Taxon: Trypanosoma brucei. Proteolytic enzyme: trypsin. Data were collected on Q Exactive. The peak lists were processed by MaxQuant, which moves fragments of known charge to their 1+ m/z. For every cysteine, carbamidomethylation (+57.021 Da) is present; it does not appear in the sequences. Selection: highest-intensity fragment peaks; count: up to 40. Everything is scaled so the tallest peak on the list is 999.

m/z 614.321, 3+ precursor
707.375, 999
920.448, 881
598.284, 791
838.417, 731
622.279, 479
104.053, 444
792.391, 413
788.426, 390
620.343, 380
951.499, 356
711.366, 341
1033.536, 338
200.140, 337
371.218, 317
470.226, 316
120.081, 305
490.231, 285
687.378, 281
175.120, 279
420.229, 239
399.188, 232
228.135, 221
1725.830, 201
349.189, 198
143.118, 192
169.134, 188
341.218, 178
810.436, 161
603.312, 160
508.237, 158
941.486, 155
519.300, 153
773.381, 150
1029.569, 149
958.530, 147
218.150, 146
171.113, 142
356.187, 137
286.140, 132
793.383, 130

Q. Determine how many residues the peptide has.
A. The peptide is 18 residues long.

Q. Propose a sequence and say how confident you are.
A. LGDFGISTVLMSTVAMAK
Probability correct: 99%
Other candidates: none

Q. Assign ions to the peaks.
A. 707.375: y7, 838.417: y8, 104.053: immonium M, 620.343: y6, 951.499: y9, 1033.536: y10-NH3, 200.140: y2-H2O, 120.081: immonium F, 490.231: b5, 420.229: y4, 349.189: y3, 143.118: a2, 603.312: b6, 519.300: y5, 773.381: b8-H2O, 218.150: y2, 171.113: b2, 286.140: b3

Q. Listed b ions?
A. b2, b3, b5 and b6.

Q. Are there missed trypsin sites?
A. No missed sites.